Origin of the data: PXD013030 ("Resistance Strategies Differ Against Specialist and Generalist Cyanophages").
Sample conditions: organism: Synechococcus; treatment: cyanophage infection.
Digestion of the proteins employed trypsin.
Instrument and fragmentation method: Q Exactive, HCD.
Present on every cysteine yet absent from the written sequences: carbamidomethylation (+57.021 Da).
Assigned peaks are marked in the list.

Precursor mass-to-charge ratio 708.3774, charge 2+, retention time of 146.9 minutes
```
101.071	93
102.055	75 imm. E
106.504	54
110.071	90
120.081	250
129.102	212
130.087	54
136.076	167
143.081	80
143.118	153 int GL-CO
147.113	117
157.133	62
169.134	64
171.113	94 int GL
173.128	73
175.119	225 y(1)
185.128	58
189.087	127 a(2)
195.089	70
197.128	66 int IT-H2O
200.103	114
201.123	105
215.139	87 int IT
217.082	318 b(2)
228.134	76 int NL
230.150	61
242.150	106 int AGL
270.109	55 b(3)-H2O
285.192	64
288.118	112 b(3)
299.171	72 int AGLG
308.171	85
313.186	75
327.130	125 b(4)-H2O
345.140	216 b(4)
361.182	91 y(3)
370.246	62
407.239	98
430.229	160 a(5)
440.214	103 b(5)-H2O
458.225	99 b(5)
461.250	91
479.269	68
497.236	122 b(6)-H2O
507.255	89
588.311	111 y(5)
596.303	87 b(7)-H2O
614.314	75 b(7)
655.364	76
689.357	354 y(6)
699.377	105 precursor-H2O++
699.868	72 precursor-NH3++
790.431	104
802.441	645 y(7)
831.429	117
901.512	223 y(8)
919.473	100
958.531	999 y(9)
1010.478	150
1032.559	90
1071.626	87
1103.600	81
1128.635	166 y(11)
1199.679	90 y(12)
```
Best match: SEAGLGVITNLGER
Est. probability: 99%
Elemental formula: C59H102N18O22; Calculated mass: 1414.7416 Da; Error: -1.0 ppm; Explained intensity: 63%; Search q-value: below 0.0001; Precursor neutral mass: 1414.740 Da; Residues the ladder does not order: S1-E2, N10-L11, G12-E13